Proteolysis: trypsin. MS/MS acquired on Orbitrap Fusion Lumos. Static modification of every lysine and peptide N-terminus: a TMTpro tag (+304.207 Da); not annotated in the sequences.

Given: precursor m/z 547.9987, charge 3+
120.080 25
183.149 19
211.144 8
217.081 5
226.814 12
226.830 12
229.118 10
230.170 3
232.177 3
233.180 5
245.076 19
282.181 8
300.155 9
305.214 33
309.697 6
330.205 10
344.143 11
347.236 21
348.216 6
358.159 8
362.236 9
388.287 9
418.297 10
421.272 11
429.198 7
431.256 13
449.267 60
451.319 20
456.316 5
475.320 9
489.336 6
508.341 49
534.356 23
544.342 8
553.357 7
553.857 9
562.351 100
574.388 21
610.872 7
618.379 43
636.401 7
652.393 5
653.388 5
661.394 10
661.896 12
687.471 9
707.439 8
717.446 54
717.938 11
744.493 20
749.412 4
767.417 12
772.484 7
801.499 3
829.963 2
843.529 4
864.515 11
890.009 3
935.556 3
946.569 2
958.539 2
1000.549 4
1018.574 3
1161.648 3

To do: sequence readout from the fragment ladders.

The 3+ precursor ion, m/z 547.9987, has neutral mass 1640.974 Da.

y series, C-terminal end first, starting from the mass of water plus a proton (19.018):
y1 451.319: +432.301 = K(+304.21)
y2 508.341: +57.022 = G
y3 636.401: +128.060 = Q
y4 707.439: +71.038 = A
Remaining mass between the last y ion and MH+: 934.54 = a gap that this step does not resolve

b ladder as read from the N-terminus, with a proton (1.007) as the base:
b1 418.297: +417.290 = L/I with the terminal +304.21
b2 489.336: +71.039 = A
b3 618.379: +129.043 = E
b4 717.446: +99.067 = V
b5 864.515: +147.069 = F
b6 935.556: +71.041 = A

The sequence assigned to this spectrum is LAEVFAAQGK, and its computed mass is 1640.975 Da. The ladders do not distinguish L from I.

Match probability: 99%
Fragment ions: 120.080 (imm. F), 300.155 (internal AEV), 305.214 (cleaved tag), 418.297 (b(1)+), 451.319 (y(1)+), 489.336 (b(2)+), 508.341 (y(2)+), 618.379 (b(3)+), 636.401 (y(3)+), 707.439 (y(4)+), 717.446 (b(4)+), 864.515 (b(5)+), 935.556 (b(6)+)